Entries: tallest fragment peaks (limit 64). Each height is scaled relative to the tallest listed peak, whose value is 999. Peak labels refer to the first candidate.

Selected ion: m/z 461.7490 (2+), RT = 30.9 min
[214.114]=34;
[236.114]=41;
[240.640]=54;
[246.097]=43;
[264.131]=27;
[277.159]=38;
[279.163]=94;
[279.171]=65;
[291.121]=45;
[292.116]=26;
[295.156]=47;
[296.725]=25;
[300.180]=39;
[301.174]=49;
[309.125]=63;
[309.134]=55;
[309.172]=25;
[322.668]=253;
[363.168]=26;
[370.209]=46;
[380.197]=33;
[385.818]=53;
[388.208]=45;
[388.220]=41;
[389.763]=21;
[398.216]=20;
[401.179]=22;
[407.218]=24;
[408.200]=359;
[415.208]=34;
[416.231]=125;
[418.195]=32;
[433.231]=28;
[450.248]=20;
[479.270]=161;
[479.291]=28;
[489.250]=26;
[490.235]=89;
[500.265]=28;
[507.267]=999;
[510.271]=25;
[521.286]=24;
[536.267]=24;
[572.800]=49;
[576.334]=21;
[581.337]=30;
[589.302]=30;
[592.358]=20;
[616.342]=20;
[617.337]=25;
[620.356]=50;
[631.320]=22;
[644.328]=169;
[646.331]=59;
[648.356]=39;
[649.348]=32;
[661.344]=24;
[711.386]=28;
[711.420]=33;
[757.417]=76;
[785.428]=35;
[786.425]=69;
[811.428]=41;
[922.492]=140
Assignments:
279.171 y2
416.231 y3
785.428 y7
309.134 b3
408.200 b4
507.267 b5
644.328 b6
322.668 b6++
757.417 b7
711.386 y6-NH3
291.121 b3-H2O
370.209 b7-H2O++
479.270 a5
922.492 precursor
450.248 internal-NVVH
Candidates, best first:
  HGNVVHLF - 99%
Modified residues: none
Monoisotopic mass: 921.4821 Da
Error: +1.5 ppm
Explained intensity: 59%
Bonds covered: 6 of 7
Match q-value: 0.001
Observed mass: 921.483 Da
Specificity: one end was not made by the enzyme

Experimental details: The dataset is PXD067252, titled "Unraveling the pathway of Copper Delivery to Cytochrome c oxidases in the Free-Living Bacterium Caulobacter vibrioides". The sample derives from Caulobacter vibrioides NA1000. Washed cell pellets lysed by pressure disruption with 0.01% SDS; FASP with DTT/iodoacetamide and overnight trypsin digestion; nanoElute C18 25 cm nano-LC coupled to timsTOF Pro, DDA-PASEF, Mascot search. Experimental condition: strain: NA1000; material: whole cells. Proteolytic enzyme: trypsin. These spectra were measured on timsTOF Pro.